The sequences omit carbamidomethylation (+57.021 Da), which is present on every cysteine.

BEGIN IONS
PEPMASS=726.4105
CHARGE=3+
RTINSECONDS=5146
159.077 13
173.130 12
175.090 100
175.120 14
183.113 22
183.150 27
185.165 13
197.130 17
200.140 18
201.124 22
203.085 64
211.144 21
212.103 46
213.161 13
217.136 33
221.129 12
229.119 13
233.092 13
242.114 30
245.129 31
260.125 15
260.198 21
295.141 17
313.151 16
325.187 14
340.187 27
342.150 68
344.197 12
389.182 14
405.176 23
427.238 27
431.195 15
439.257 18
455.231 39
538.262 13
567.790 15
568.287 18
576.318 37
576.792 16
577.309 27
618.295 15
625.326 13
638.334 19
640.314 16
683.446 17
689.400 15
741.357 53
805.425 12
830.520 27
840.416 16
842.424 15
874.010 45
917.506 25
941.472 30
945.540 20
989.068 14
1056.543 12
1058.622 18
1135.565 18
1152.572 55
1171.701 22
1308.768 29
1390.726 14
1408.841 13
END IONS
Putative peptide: AMLDPLEVHLLDFPNIVIK (0.99)
Modified residues: none
Chemical formula: C102H165N23O27S
Backbone bonds with an ion: 9 of 18
Order not fixed by the main ion series: A1-M2, L3-D4, P5-V8, P14-V17, I18-K19
Assignments:
a2 175.090
b2 203.085
y2 260.198
PNI internal 325.187
PLE internal 340.187
b4 431.195
LDPL internal 439.257
PLEVH internal 576.318
y6 683.446
PLEVHL internal 689.400
y7 830.520
y15^2+ 874.010
y8 945.540
y9 1058.622
y10 1171.701
y11 1308.768

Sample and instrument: The protease here was trypsin. Which fragmentation method? HCD.